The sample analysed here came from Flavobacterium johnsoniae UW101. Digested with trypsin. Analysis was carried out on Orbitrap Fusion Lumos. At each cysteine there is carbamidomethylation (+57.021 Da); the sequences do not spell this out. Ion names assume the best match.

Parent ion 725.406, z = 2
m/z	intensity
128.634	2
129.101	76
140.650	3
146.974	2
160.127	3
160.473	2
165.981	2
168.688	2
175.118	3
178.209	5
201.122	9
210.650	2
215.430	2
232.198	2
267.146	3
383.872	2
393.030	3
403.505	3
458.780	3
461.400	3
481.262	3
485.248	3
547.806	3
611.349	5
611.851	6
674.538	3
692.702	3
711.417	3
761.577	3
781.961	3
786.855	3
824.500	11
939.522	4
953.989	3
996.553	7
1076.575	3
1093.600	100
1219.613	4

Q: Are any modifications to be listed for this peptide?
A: The answer is no.

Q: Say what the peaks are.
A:
175.118: y(1)
201.122: a(2)
485.248: y(3)
547.806: b(10)-H2O 2+
611.349: y(10) 2+
611.851: y(10) 2+ isotope
711.417: y(5)
824.500: y(6)
939.522: y(7)
996.553: y(8)
1076.575: y(9)-NH3
1093.600: y(9)

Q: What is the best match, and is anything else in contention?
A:
#1 DLKPGDIILFYR [99%]

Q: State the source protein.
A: PIN domain-containing protein (Fjoh_3658, A5FDQ3), residues 375 to 386.

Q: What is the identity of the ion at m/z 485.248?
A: That's y(3) at m/z 485.248, in other words the last 3 residues (FYR), charge 1+.

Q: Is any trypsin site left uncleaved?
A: It has none.

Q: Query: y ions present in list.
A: y1, y3, y5, y6, y7, y8, y9 and y10.